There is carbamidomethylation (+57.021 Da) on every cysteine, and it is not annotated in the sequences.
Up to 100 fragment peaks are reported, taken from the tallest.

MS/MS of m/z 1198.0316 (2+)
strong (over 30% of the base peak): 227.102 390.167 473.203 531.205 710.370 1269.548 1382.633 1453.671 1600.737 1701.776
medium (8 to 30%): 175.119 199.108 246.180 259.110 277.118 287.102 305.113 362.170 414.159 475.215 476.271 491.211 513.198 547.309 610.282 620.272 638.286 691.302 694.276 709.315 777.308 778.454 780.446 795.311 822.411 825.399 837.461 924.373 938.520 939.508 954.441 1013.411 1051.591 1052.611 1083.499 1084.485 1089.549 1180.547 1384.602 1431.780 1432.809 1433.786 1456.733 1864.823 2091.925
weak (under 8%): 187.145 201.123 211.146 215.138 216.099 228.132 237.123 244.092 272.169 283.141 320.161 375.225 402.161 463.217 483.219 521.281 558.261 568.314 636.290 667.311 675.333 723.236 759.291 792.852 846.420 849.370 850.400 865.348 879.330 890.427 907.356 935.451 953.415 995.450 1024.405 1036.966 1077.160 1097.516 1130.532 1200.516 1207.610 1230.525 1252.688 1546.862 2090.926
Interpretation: [+42.0106]-DFPEYTFAIADEEDYATEVK
Probability: 0.70
Measured neutral mass: 2394.049 Da
Assigned peaks:
y2	246.180
y3	375.225
y4	476.271
y5	547.309
y6	710.370
y7	825.399
y8	954.441
y9	1083.499
y11	1269.548
y12	1382.633
y13	1453.671
y14	1600.737
y15	1701.776
y16	1864.823
y18	2090.926
b2	305.113
b3	402.161
b4	531.205
b5	694.276
b6	795.311
b8	1013.411
y18-H2O++	1036.966
b2-H2O	287.102
b4-H2O	513.198
b6-H2O	777.308
b7-H2O	924.373
a2	277.118
PE-CO internal	199.108
PE internal	227.102
TFA internal	320.161
PEY internal	390.167
PEYT internal	491.211
PEYTFA internal	709.315
y18 iso1	2091.925

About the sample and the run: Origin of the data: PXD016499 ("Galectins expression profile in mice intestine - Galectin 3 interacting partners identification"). Sample source (organism): Mus musculus. Experimental condition: strain: C57BL/6; material: jejunum enterocytes. The digestion used trypsin. Peptides were fragmented with HCD.